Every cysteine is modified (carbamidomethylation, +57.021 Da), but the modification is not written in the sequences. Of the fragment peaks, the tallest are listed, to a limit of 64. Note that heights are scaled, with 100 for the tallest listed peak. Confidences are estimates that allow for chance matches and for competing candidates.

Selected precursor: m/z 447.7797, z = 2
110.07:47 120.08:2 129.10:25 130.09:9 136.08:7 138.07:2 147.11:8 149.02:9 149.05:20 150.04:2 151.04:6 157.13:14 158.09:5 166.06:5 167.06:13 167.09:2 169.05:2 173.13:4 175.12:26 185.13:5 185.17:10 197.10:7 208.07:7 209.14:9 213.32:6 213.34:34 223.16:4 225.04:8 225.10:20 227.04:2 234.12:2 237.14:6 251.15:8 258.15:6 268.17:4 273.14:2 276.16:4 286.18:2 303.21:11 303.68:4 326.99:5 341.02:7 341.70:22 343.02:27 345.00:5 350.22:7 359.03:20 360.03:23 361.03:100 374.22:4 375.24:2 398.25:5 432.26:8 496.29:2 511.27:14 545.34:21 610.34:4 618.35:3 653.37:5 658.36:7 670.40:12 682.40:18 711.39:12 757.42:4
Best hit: VLHLEKR (confidence 99%)
Formula: C40H71N13O10 | Theoretical neutral mass: 893.5447 Da | Intensity explained: 25% | Backbone bonds with an ion: 6 of 6 | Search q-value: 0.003 | Protein match: Extended synaptotagmin-2 (ESYT2, A0FGR8) | Location: 654-660 | Organism: Homo sapiens | Precursor neutral mass: 893.545 Da
What each peak is:
110.07 → imm H
158.09 → y1-NH3
175.12 → y1
185.17 → a2
303.21 → y2
341.70 → y5^2
350.22 → b3
398.25 → y6^2
432.26 → y3
545.34 → y4
682.40 → y5

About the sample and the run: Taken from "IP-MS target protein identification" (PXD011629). Sample conditions: material: SDS-PAGE gel band of immunoprecipitate; treatment: immunoprecipitation with monoclonal antibody; extract: antibody pull-down, in-gel digest. Proteins were digested with trypsin. Fragmentation | HCD.